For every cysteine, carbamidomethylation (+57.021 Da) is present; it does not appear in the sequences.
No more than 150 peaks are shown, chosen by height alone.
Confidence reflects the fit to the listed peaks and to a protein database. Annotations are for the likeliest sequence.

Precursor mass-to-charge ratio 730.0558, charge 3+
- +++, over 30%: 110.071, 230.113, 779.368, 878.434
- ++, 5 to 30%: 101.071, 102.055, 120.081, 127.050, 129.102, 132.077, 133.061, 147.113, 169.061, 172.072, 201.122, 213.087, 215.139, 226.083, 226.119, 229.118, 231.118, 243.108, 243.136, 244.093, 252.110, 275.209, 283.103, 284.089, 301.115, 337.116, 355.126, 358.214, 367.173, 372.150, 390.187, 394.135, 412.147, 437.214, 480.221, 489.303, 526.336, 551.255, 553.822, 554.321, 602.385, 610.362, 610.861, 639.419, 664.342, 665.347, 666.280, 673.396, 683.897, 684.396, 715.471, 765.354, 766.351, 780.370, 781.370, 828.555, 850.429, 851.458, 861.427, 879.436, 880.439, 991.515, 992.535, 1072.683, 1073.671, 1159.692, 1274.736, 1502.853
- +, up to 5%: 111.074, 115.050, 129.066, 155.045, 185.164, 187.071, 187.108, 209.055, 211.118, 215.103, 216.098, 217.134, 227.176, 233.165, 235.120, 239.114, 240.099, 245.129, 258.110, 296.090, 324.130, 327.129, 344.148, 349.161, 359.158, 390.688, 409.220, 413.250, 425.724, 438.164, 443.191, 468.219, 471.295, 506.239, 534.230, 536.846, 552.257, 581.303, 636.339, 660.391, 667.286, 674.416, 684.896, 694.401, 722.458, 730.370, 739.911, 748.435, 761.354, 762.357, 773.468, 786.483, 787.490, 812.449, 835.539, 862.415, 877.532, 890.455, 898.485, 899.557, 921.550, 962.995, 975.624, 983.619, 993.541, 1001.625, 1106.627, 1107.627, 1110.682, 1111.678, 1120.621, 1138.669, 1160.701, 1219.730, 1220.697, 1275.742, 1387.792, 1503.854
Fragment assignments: 101.071 [immonium Q]; 102.055 [immonium E]; 120.081 [immonium F]; 129.102 [y1-H2O]; 147.113 [y1]; 187.108 [y3-NH3^2]; 226.083 [b2-NH3]; 243.108 [b2]; 275.209 [y2]; 355.126 [b3-NH3]; 372.150 [b3]; 443.191 [b4]; 471.295 [y4-H2O]; 489.303 [y4]; 536.846 [y9^2]; 602.385 [y5]; 694.401 [y12^2]; 715.471 [y6]; 828.555 [y7]; 975.624 [y8]; 1072.683 [y9]; 1159.692 [y10]; 1160.701 [y10 iso1]; 1274.736 [y11]; 1275.742 [y11 iso1]; 1387.792 [y12]; 1502.853 [y13]; 1503.854 [y13 iso1]
Rank 1: NQEAGSVDLDSPFILLVDKK, probability 0.99
Formula: C97H158N24O33; Cleavages seen: 15 of 19; Specificity: one end was not made by the enzyme; Order not shown by the fragments: N1-Q2, G5-V7, V17-D18

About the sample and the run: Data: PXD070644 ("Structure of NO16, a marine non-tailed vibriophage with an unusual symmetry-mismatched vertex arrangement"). The study's record names Vibrio anguillarum and Elsinorevirus NO16. The sample: material: SDS-PAGE gel band (60 kDa) of purified phage preparation; extract: in-gel trypsin digestion. Digestion enzyme: trypsin. Acquisition: HCD on Orbitrap Exploris 240.